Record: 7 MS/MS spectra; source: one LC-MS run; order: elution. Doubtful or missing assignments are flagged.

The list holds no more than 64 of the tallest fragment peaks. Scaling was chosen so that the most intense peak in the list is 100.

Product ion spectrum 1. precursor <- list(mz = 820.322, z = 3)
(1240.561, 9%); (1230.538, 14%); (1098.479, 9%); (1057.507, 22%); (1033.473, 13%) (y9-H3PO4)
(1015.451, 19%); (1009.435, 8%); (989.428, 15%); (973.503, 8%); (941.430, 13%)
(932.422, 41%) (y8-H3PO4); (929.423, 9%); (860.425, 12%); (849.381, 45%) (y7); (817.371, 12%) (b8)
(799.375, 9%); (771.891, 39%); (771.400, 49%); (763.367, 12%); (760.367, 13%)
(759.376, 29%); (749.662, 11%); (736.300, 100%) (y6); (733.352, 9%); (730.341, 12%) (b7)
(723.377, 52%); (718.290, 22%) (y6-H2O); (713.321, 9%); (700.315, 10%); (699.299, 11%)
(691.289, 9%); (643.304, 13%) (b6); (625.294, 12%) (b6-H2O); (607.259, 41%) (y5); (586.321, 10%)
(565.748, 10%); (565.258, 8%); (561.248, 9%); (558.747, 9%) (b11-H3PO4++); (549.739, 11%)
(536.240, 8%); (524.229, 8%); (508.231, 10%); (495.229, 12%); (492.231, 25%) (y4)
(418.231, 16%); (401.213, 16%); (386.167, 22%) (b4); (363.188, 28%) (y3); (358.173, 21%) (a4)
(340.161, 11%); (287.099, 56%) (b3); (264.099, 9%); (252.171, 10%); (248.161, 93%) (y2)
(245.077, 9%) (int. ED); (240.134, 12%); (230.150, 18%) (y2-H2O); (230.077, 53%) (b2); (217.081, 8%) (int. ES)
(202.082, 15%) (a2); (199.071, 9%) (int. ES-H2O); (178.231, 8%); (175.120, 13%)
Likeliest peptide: NDGVKESSES[Phospho]TNTT[Phospho]IEDEDTK [0.60] / NDGVKESSEST[Phospho]NTT[Phospho]IEDEDTK [0.15] / NDGVKESSES[Phospho]TNT[Phospho]TIEDEDTK [0.15]
These differ only in where the modification sits.

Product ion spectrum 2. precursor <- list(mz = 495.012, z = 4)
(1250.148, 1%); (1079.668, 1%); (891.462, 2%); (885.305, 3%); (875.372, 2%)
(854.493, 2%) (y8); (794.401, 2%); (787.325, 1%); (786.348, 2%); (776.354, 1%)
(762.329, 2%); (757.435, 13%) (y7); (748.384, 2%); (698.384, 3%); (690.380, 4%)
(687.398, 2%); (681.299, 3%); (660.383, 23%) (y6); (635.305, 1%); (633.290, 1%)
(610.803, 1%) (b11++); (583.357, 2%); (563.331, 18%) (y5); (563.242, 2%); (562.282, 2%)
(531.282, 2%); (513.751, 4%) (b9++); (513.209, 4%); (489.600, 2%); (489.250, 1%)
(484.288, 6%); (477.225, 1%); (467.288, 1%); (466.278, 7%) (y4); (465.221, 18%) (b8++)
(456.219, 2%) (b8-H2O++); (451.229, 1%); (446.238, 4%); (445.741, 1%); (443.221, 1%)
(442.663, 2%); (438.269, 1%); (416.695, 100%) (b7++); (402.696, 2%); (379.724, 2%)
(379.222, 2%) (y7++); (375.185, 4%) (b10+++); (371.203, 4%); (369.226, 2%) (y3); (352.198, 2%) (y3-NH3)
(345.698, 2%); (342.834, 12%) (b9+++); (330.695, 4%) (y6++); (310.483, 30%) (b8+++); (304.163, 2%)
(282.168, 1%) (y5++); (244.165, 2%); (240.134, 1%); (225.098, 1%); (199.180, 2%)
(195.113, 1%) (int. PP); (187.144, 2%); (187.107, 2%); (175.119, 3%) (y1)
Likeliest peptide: RRSPS[Phospho]PAPPPPPPPPPPR [0.65] / RRS[Phospho]PSPAPPPPPPPPPPR [0.35]
These differ only in where the modification sits.

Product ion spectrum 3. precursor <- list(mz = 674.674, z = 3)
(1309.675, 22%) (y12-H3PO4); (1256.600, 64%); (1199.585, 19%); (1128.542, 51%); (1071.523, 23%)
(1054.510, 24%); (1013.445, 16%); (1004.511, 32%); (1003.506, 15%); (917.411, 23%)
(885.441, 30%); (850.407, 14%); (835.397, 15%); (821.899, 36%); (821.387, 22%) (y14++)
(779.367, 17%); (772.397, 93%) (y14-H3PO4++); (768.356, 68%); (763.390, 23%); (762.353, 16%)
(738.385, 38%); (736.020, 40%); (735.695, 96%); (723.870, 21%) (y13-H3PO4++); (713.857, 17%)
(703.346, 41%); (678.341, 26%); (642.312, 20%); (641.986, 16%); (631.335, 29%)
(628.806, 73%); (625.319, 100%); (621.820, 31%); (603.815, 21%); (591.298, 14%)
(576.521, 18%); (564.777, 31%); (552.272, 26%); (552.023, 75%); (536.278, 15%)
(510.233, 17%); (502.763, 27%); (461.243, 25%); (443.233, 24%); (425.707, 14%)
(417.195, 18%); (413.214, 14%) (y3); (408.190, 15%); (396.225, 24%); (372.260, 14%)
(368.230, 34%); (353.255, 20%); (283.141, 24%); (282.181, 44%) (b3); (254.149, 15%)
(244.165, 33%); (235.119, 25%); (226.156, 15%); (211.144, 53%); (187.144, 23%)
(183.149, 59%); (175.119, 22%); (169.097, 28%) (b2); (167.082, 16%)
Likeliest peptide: APLVPHSGS[Phospho]IEKAEIHEK [0.55] / APLVPHS[Phospho]GSIEKAEIHEK [0.35]
These differ only in where the modification sits.

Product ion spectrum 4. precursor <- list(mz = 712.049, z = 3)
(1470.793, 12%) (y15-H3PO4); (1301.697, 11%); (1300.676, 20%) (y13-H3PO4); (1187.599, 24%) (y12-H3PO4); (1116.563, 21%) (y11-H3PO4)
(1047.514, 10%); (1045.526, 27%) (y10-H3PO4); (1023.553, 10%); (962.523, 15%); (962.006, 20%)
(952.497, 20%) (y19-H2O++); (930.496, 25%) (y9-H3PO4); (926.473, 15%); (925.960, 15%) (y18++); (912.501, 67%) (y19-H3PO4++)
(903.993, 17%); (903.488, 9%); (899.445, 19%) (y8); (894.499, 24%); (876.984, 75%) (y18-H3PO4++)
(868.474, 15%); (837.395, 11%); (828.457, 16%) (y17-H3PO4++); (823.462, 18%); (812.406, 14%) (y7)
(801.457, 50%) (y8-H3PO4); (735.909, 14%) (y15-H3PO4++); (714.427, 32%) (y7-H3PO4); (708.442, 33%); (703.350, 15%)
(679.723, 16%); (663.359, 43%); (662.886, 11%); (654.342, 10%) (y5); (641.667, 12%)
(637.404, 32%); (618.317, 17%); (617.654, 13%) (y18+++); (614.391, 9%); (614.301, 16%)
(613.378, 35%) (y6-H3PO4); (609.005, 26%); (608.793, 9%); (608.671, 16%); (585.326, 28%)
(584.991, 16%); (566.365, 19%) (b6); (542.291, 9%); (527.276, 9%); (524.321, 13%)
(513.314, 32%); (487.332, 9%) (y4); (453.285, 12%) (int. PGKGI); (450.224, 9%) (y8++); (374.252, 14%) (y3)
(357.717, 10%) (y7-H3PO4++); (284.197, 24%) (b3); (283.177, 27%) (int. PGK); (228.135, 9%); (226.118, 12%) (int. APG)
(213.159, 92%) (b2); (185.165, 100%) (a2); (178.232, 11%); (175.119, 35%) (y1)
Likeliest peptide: IVAPGKGILAADESTGS[Phospho]IAKR [0.98]

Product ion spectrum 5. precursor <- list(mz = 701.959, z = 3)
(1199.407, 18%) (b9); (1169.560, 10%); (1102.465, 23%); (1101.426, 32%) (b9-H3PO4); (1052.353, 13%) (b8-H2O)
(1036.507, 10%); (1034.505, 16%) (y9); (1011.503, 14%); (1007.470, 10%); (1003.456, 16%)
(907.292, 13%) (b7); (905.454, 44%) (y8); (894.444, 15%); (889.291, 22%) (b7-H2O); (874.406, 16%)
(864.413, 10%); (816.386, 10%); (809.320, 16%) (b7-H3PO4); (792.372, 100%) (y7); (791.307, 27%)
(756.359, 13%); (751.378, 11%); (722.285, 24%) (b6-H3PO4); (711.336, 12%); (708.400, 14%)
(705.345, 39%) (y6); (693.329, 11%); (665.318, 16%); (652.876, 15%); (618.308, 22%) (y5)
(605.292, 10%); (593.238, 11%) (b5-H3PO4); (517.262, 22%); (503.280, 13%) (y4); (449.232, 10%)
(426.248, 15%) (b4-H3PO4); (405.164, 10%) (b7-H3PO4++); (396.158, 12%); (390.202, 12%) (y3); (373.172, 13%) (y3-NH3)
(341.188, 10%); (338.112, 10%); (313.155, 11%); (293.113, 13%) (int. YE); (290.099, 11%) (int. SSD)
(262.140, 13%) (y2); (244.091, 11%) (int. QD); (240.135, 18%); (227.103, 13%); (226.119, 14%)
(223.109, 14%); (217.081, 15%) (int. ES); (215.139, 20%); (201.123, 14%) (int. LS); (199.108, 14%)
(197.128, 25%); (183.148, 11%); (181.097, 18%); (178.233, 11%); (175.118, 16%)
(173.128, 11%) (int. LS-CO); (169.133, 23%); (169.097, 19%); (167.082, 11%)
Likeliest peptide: SRS[Phospho]LS[Phospho]ESYELSSDLQDK [0.55] / S[Phospho]RSLS[Phospho]ESYELSSDLQDK [0.40]
These differ only in where the modification sits.

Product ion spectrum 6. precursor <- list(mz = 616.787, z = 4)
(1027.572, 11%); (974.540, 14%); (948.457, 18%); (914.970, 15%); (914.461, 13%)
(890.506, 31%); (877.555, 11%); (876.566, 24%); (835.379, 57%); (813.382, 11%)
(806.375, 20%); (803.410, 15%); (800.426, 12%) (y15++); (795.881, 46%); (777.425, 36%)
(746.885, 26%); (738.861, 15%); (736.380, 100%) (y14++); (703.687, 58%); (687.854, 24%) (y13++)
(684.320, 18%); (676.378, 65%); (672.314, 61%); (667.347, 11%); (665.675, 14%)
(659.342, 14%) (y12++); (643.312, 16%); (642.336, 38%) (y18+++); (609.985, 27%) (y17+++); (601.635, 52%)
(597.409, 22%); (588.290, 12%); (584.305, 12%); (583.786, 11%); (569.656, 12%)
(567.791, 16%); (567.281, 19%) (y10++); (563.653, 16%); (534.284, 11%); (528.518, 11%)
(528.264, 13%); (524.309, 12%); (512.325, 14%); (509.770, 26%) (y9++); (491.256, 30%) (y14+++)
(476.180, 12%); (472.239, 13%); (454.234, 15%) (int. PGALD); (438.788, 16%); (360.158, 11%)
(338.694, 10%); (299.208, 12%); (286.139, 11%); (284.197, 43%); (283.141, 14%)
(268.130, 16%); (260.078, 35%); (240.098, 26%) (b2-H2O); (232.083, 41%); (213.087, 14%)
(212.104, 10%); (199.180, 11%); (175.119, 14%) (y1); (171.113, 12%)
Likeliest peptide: EQDS[Phospho]PPMKPGALDAIREETGSR [0.90]
Probable co-eluting peptide: GILLYGPPGC[Carbamidomethyl]GK, charge 2, m/z 616.33; its peaks: b2 171.113, b3 284.197, y7 672.314, y8 835.379, y9 948.457

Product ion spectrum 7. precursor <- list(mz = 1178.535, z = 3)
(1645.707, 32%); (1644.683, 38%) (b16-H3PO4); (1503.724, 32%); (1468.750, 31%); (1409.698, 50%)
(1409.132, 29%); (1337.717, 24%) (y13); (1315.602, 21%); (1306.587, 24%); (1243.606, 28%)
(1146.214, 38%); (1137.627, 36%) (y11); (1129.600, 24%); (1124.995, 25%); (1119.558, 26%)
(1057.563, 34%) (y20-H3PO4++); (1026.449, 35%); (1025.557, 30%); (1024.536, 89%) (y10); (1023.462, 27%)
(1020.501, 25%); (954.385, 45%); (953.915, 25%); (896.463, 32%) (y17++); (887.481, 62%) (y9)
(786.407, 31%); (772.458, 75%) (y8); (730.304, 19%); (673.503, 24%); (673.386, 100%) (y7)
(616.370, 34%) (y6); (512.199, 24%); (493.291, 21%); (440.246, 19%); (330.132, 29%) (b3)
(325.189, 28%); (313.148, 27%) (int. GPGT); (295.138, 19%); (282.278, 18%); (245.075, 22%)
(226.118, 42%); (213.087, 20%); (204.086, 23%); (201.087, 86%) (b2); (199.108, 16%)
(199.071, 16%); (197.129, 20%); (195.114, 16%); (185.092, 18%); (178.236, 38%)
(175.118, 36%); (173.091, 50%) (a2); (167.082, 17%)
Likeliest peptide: AEETGMSSEDDGLPRS[Phospho]PPEMSLLHDVGPGTTIK [0.75]

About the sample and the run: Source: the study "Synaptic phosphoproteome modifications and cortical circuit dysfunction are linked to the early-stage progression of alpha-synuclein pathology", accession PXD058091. Sample organism: Mus musculus. Mice were injected in the cortex or striatum with mouse alpha-synuclein preformed fibrils (PFFs) or monomeric alpha-synuclein as control to model early synucleinopathy. Phosphoproteomics of sensorimotor cortex homogenates 3 months post-injection compares PFF- versus monomer-injected animals for each injection site. Experimental condition: strain: C57; material: sensorimotor cortex homogenate; treatment: alpha-synuclein preformed fibrils; time: 3 months post-injection; extract: phosphopeptide enrichment (PolyMAC). The digest was prepared with trypsin. Instrument: Orbitrap Fusion Lumos, HCD.